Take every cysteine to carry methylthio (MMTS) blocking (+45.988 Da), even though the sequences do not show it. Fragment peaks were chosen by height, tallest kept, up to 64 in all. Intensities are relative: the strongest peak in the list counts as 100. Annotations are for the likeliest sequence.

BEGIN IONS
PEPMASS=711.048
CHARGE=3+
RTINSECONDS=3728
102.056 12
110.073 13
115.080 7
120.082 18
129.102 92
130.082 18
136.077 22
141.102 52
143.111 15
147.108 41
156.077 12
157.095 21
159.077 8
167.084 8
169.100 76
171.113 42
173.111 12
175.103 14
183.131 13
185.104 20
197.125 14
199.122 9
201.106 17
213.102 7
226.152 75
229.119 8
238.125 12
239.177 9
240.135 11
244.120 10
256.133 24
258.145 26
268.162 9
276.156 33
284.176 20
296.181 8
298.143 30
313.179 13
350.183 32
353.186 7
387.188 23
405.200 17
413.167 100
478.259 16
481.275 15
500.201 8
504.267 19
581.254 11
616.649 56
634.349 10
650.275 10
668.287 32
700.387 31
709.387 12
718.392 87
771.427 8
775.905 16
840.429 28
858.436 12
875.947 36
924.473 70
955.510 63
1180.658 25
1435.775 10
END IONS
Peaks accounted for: 102.056 = E immonium, 129.102 = y1-H2O, 171.113 = b2, 258.145 = y2-H2O, 276.156 = y2, 387.188 = y3-H2O, 405.200 = y3, 413.167 = PAED internal, 478.259 = y9(2+), 481.275 = PASPK internal, 504.267 = y4, 581.254 = PAEDPA internal, 616.649 = y18(3+), 634.349 = y12(2+), 700.387 = y6, 709.387 = y14-H2O(2+), 718.392 = y14(2+), 771.427 = y7, 775.905 = y15(2+), 840.429 = y16(2+), 875.947 = y17(2+), 924.473 = y18(2+), 955.510 = y9, 1180.658 = y11, 1435.775 = y14
Leading candidate: LGLPAEDPASPKPSAPVVEEK
Certainty: 99%
PTMs: none
Elemental formula: C95H155N23O32
Explained intensity: 53%
Bond coverage: 14 of 20
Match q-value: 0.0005
Protein: UBA domain-containing protein (KY290_012035, A0ABQ7W497)
Protein positions: 272-292
Protein's organism: Solanum tuberosum
Neutral mass: 2130.122 Da
Order not fixed by the main ion series: L1-G2, P8-A9, P11-K12, P13-S14, P16-V17, E20-K21

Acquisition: Sample from Solanum tuberosum. The study compares tuber proteomes of potato cultivars and diploid Solanum hybrid clones that are highly resistant or susceptible to the soft-rot bacterium Dickeya solani. Tubers were wounded and inoculated with bacteria, mock-inoculated with water, or left intact, and sampled 8 hours later for label-free proteomics. The digesting enzyme was trypsin. Instrument used: Q Exactive.